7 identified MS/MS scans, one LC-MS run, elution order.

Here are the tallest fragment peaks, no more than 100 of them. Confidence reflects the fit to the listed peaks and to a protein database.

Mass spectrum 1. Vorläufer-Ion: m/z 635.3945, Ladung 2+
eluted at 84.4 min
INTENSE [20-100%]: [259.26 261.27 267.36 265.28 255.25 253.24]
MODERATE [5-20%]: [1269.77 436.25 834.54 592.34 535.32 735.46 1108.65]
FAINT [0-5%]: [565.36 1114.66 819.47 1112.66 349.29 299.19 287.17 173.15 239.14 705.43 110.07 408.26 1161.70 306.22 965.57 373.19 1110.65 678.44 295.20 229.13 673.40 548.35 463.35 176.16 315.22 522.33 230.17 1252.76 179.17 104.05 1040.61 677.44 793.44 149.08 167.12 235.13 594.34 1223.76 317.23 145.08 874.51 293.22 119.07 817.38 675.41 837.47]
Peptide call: [TMTpro]-MVGIGGK[TMTpro]
Confidence: 90%
Alternative assignments: -
Modified residues: a TMTpro tag on the N-terminus and a TMTpro tag on K7
Organism: Cricetulus griseus
Precursor neutral mass: 1268.774 Da
Residues the ladder does not order: none
Marked peaks: 104.05 = imm. M, 408.26 = a1, 436.25 = b1, 535.32 = b2, 548.35 = y3-NH3, 565.36 = y3, 592.34 = b3, 678.44 = y4, 705.43 = b4, 735.46 = y5, 819.47 = b6, 834.54 = y6, 1269.77 = parent

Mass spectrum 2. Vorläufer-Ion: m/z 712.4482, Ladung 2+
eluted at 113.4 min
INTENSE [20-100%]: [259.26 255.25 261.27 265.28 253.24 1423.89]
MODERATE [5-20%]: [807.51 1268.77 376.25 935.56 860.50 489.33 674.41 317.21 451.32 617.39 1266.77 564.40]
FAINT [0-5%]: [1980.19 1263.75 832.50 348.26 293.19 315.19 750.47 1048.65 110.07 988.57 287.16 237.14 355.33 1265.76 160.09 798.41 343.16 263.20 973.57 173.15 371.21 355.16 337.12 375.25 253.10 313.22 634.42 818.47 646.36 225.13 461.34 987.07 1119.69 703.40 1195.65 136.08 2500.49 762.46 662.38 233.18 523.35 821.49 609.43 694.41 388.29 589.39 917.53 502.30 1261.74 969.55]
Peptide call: [TMTpro]-AIQGWLK[TMTpro]
Confidence: 90%
Alternative assignments: -
Modified residues: a TMTpro tag on the N-terminus and a TMTpro tag on K7
Precursor neutral mass: 1422.882 Da
Residues the ladder does not order: none
Marked peaks: 348.26 = a1, 376.25 = b1, 451.32 = y1, 461.34 = a2, 489.33 = b2, 564.40 = y2, 589.39 = a3, 617.39 = b3, 674.41 = b4, 750.47 = y3, 807.51 = y4, 832.50 = a5, 860.50 = b5, 935.56 = y5, 973.57 = b6, 1048.65 = y6, 1423.89 = parent

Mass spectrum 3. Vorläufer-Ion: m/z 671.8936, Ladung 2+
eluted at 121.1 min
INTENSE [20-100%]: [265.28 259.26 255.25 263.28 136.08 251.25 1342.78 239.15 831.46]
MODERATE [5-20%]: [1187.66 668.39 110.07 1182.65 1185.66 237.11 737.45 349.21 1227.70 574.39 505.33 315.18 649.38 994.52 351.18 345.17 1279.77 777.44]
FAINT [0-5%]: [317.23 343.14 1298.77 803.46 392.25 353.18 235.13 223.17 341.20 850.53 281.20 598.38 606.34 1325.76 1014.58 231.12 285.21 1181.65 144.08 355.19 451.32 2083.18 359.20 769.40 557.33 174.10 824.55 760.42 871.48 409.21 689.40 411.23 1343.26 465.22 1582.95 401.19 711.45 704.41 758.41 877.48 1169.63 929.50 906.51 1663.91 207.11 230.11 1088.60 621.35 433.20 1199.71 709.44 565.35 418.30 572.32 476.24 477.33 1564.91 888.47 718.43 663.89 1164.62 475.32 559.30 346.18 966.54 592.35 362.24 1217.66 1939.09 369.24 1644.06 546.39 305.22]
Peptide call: [TMTpro]-GLVYIFNGR
Confidence: 90%
Alternative assignments: -
Modified residues: a TMTpro tag on the N-terminus
Precursor neutral mass: 1341.773 Da
Residues the ladder does not order: N7-R9
Marked peaks: 136.08 = imm. Y, 305.22 = whole tag, 346.18 = y3, 362.24 = b1, 475.32 = b2, 546.39 = a3, 574.39 = b3, 606.34 = y5, 737.45 = b4, 769.40 = y6, 850.53 = b5, 1342.78 = parent

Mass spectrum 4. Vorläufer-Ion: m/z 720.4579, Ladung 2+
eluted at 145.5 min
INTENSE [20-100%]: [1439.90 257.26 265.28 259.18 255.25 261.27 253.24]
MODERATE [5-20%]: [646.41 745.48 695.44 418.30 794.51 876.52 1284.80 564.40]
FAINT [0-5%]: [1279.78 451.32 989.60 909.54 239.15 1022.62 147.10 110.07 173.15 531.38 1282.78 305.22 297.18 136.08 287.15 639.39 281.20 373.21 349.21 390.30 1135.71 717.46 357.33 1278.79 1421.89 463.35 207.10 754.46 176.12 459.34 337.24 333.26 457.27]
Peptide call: [TMTpro]-ILDVMLK[TMTpro]
Confidence: 90%
Alternative assignments: -
Modified residues: a TMTpro tag on the N-terminus and a TMTpro tag on K7
Precursor neutral mass: 1438.901 Da
Residues the ladder does not order: none
Marked peaks: 390.30 = a1, 418.30 = b1, 451.32 = y1, 531.38 = b2, 564.40 = y2, 646.41 = b3, 695.44 = y3, 745.48 = b4, 794.51 = y4, 876.52 = b5, 909.54 = y5, 989.60 = b6, 1022.62 = y6, 1439.90 = parent

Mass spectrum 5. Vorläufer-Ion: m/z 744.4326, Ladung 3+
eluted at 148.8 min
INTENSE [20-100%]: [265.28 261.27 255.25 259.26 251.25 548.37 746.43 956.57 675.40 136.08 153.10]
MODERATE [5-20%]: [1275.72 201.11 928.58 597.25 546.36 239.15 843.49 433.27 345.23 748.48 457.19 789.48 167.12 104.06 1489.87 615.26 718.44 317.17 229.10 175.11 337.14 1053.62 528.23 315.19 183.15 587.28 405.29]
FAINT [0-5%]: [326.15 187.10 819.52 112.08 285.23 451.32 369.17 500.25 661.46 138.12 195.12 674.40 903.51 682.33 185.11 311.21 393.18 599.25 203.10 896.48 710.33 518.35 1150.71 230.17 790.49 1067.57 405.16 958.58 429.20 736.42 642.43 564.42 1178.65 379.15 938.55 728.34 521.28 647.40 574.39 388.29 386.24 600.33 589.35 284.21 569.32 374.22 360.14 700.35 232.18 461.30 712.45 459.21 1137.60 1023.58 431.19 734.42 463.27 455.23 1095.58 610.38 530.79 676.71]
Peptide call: [TMTpro]-QLEAPLPPMMASLPK[TMTpro]
Confidence: 99%
Alternative assignments: -
Modified residues: a TMTpro tag on the N-terminus and a TMTpro tag on K15
Precursor neutral mass: 2230.276 Da
Residues the ladder does not order: P8-M10, A11-S12
Marked peaks: 104.06 = imm. M, 326.15 = internal PPM, 360.14 = internal PMM, 433.27 = b1, 451.32 = y1, 457.19 = internal PPMM, 528.23 = internal PPMMA, 546.36 = b2, 548.37 = y2, 615.26 = internal PPMMAS, 647.40 = a3, 661.46 = y3, 675.40 = b3, 718.44 = a4, 734.42 = y11-H2O 2+, 746.43 = b4, 819.52 = y5, 843.49 = b5, 928.58 = a6, 938.55 = b6-H2O, 956.57 = b6, 1053.62 = b7, 1178.65 = y8, 1275.72 = y9
Another precursor seems to contribute: [TMTpro]-VGLTNYAAAYC[Carbamidomethyl]TGLLLAR, 3+, precursor 744.41. Ions: 461.30 = b2, 574.39 = b3, 642.43 = y6, 789.48 = b5, 903.51 = y8, 1023.58 = b7, 1137.60 = y10

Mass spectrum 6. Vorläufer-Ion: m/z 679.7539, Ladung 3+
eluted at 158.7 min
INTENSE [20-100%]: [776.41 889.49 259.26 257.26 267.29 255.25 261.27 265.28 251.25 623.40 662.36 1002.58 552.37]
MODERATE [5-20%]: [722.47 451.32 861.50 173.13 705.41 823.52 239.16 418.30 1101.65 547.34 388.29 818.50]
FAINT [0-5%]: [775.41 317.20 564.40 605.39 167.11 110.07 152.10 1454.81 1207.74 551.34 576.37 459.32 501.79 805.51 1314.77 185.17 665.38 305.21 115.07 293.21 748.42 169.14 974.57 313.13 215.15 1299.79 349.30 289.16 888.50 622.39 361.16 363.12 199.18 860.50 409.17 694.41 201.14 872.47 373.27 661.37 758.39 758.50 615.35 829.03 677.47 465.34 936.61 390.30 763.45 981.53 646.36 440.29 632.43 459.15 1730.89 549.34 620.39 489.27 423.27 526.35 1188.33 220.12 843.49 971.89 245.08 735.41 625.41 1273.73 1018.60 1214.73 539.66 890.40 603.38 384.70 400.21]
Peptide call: [TMTpro]-LEDNLLVLTVATK[TMTpro]
Confidence: 99%
Alternative assignments: -
Modified residues: a TMTpro tag on the N-terminus and a TMTpro tag on K13
Organism: Cricetulus griseus
Precursor neutral mass: 2036.240 Da
Residues the ladder does not order: none
Marked peaks: 305.21 = whole tag, 390.30 = a1, 418.30 = b1, 451.32 = y1, 547.34 = b2, 552.37 = y2, 605.39 = y3-H2O, 623.40 = y3, 662.36 = b3, 722.47 = y4, 748.42 = a4, 758.39 = b4-H2O, 776.41 = b4, 805.51 = y5-H2O, 823.52 = y5, 861.50 = a5, 872.47 = b5-NH3, 889.49 = b5, 936.61 = y6, 1002.58 = b6, 1101.65 = b7, 1214.73 = b8

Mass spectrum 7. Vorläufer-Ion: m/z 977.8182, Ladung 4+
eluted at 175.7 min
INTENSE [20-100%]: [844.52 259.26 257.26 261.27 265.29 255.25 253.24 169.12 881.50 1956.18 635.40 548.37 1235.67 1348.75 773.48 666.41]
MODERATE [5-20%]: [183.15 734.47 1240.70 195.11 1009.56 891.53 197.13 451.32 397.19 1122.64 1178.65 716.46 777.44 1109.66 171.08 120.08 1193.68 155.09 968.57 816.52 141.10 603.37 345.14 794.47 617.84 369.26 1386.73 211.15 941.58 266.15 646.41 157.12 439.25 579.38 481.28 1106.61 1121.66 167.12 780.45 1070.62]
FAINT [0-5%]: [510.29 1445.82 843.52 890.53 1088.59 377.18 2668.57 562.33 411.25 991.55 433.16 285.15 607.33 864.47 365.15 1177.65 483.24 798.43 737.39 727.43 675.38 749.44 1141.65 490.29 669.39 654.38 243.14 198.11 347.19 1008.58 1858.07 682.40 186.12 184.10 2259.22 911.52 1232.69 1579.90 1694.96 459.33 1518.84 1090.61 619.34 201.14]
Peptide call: [TMTpro]-QGLLGAPPAMPLLSGPALSTALLQLALQSQSQK[TMTpro]
Confidence: 99%
Alternative assignments: -
Modified residues: a TMTpro tag on the N-terminus and a TMTpro tag on K33
Precursor neutral mass: 3907.244 Da
Residues the ladder does not order: Q1-G2, P8-A9, P11-L25
Marked peaks: 266.15 = internal APP, 397.19 = internal PPAM, 451.32 = y1, 490.29 = b2, 579.38 = y2, 603.37 = b3, 666.41 = y3, 716.46 = b4, 773.48 = b5, 777.44 = y4-NH3, 794.47 = y4, 816.52 = a6, 844.52 = b6, 864.47 = y5-NH3, 881.50 = y5, 941.58 = b7, 991.55 = y6-H2O, 1009.56 = y6, 1109.66 = b9, 1122.64 = y7, 1193.68 = y8, 1240.70 = b10, 2668.57 = y23

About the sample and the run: Taxon: Cricetulus griseus. The peptides come from proteins digested with trypsin. Data acquired on timsTOF Pro.